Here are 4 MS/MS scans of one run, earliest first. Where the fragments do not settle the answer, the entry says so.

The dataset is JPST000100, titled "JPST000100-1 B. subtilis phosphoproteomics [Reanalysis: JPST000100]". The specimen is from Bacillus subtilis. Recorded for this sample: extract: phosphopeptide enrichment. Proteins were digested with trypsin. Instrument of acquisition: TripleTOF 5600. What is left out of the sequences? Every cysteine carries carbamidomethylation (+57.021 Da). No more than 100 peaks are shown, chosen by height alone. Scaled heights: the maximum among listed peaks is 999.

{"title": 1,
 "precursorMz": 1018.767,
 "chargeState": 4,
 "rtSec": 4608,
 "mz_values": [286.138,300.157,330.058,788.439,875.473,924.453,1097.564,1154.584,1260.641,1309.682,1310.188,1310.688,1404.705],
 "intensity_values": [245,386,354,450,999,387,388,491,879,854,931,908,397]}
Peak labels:
| m/z | ion |
|---|---|
| 286.14 | internal GEV |
| 300.16 | b3 |
| 788.44 | y6 |
| 875.47 | y7 |
| 924.45 | y16-17^2+ |
| 1154.58 | y20^2+ |
| 1260.64 | y22^2+ |
Top hit: LEGEVDGPEEFHLVIVDN[Deamidated]GRSNILGTEFQSVLQCIR with an M+1 precursor
Conf.: very low
Lower-ranked matches: LEGEVDGPEEFHLVIVDNGRSNILGTEFQSVLQCIR with an M+2 precursor, very low; LEGEVDGPEEFHLVIVDNGRSN[Deamidated]ILGTEFQSVLQCIR with an M+1 precursor, very low
Measured neutral mass: 4071.039 Da (M+1 peak)

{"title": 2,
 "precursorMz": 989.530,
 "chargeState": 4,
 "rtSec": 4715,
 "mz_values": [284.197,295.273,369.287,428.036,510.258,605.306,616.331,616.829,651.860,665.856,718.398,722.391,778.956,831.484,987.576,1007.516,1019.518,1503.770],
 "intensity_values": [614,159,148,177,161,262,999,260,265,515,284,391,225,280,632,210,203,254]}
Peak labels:
| m/z | ion |
|---|---|
| 284.20 | b3 |
| 605.31 | y5 |
| 616.33 | b11^2+ |
| 616.83 | b11^2+ 13C |
| 665.86 | b12^2+ |
| 718.40 | y6 |
| 722.39 | b13^2+ |
| 778.96 | b14^2+ |
| 831.48 | y7 |
| 987.58 | y9 |
| 1503.77 | y15 |
Top hit: IGLIKHSDTEHVLLFDMHHIISDGASVGVLIEELSK with an M+2 precursor
Conf.: fairly high
Modified residues: none | Backbone bonds with an ion: 10 of 35 | Protein match: Surfactin synthase subunit 1 (srfAA, P27206) | Measured neutral mass: 3954.091 Da (M+2 peak)

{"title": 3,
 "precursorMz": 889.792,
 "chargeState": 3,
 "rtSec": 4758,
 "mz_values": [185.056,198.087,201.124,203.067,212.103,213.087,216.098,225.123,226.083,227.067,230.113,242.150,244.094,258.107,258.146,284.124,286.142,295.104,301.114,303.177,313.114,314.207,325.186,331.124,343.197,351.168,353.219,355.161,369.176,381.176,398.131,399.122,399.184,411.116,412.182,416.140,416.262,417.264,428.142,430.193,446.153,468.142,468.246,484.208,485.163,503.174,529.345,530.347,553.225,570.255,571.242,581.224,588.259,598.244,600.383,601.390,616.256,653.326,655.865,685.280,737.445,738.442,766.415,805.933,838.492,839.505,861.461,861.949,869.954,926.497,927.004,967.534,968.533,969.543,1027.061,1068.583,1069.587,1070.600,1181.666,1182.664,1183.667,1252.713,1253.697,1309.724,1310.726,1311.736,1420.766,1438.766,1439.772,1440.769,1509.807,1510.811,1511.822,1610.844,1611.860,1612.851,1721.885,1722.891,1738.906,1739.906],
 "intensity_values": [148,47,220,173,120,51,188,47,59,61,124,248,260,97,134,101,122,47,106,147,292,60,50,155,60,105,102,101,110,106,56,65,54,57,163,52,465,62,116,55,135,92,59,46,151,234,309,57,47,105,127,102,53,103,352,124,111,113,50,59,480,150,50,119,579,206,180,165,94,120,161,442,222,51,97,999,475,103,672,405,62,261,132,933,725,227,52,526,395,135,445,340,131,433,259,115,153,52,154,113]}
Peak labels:
| m/z | ion |
|---|---|
| 185.06 | b2-18 |
| 198.09 | internal SQ-18 |
| 201.12 | internal IS |
| 203.07 | b2 |
| 212.10 | internal QT-18 |
| 216.10 | internal SQ |
| 230.11 | internal QT |
| 242.15 | internal IQ |
| 244.09 | internal QD |
| 258.11 | internal AEG |
| 258.15 | internal GIS |
| 286.14 | internal DGI |
| 301.11 | internal QDG |
| 303.18 | y2 |
| 313.11 | b3-18 |
| 314.21 | internal ISL |
| 325.19 | internal IQT-18 |
| 331.12 | b3 |
| 343.20 | internal IQT |
| 416.26 | y3 |
| 417.26 | y3 13C |
| 428.14 | b4-18 |
| 430.19 | internal QTAE |
| 446.15 | b4 |
| 485.16 | b5-18 |
| 503.17 | b5 |
| 529.35 | y4 |
| 530.35 | y4 13C |
| 588.26 | a6 |
| 598.24 | b6-18 |
| 600.38 | y5 |
| 601.39 | y5 13C |
| 616.26 | b6 |
| 685.28 | b7-18 |
| 737.45 | y6 |
| 738.44 | y6 13C |
| 805.93 | y15^2+ |
| 838.49 | y7 |
| 869.95 | y16^2+ |
| 926.50 | y17^2+ |
| 927.00 | y17^2+ 13C |
| 967.53 | y8 |
| 968.53 | y8 13C |
| 969.54 | y8 13C2 |
| 1068.58 | y9 |
| 1069.59 | y9 13C |
| 1181.67 | y10 |
| 1182.66 | y10 13C |
| 1183.67 | y10 13C2 |
| 1252.71 | y11 |
| 1309.72 | y12 |
| 1310.73 | y12 13C |
| 1311.74 | y12 13C2 |
| 1420.77 | y13-18 |
| 1438.77 | y13 |
| 1439.77 | y13 13C |
| 1440.77 | y13 13C2 |
| 1509.81 | y14 |
| 1510.81 | y14 13C |
| 1511.82 | y14 13C2 |
| 1610.84 | y15 |
| 1611.86 | y15 13C |
| 1612.85 | y15 13C2 |
| 1721.89 | y16-17 |
| 1722.89 | y16-17 13C |
| 1738.91 | y16 |
| 1739.91 | y16 13C |
Top hit: N[Deamidated]SQDGISLIQTAEGALTETHAILQR
Conf.: fairly high
Modified residues: deamidation on N1 | Backbone bonds with an ion: 21 of 24 | Protein match: Flagellin (hag, P02968) | Measured neutral mass: 2666.354 Da

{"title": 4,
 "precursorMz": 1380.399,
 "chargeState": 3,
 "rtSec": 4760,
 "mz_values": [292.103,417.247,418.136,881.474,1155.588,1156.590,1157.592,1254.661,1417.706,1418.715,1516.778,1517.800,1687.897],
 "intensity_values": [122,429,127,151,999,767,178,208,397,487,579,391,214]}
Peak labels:
| m/z | ion |
|---|---|
| 417.25 | y3 |
| 1155.59 | y9 |
| 1156.59 | y9 13C |
| 1157.59 | y9 13C2 |
| 1254.66 | y10 |
| 1417.71 | y11 |
| 1418.72 | y11 13C |
| 1516.78 | y12 |
Top hit: EQQAELSILHVGREAVVTTSSLTGIVYVPEHFIDEIR with an M+3 precursor
Conf.: low
Lower-ranked matches: EQ[Deamidated]QAELSILHVGREAVVTTSSLTGIVYVPEHFIDEIR with an M+2 precursor, very low
Measured neutral mass: 4138.175 Da (M+3 peak)